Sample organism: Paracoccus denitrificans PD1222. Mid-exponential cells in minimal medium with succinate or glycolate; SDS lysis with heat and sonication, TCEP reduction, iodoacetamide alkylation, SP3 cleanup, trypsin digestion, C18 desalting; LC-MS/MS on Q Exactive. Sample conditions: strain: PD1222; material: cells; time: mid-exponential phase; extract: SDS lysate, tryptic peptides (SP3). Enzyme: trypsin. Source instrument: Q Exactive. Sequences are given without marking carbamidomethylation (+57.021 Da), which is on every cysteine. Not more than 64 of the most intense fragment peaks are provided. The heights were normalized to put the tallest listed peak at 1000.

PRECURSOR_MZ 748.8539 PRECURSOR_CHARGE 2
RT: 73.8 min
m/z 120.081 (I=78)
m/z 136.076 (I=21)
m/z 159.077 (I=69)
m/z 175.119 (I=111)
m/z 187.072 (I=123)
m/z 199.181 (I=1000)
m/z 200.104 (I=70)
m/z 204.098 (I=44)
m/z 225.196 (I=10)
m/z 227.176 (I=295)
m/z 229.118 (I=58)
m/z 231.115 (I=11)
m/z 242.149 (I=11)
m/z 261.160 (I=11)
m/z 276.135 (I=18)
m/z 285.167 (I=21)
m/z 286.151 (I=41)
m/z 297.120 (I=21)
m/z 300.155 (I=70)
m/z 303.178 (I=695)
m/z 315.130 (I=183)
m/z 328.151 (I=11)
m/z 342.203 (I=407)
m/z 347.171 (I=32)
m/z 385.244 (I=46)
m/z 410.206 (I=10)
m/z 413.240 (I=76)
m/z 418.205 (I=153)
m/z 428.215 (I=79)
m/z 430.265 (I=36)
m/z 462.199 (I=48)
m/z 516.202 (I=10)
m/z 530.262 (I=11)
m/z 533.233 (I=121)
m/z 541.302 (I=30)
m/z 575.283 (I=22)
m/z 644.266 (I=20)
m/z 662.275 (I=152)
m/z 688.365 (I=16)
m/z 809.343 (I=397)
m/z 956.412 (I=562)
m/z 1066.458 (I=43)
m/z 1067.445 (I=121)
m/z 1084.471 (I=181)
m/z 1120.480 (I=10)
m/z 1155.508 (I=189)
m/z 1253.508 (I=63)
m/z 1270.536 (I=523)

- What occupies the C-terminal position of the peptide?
  Arginine, i.e. R.

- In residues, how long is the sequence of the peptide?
  The peptide is 12 residues long.

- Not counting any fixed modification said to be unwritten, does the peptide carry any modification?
  Modifications to report: none.

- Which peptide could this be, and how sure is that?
  LIDAQFFEDDQR (0.99)

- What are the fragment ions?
  199.18: a2
303.18: y2
956.41: y7
1270.54: y10
342.20: b3
809.34: y6
227.18: b2
1155.51: y9
315.13: int. DAQ
1084.47: y8
418.21: y3
662.28: y5
187.07: int. DA
533.23: y4
1067.45: y8-NH3
175.12: y1
428.22: int. IDAQ
120.08: imm. F
413.24: b4
200.10: int. AQ
300.16: int. IDA
159.08: int. DA-CO
1253.51: y10-NH3
229.12: int. ID
462.20: int. DAQF
385.24: a4
1066.46: y8-H2O
286.15: y2-NH3
347.17: int. AQF
541.30: b5
285.17: y2-H2O
644.27: y5-H2O
276.14: int. QF
688.37: b6
516.20: y4-NH3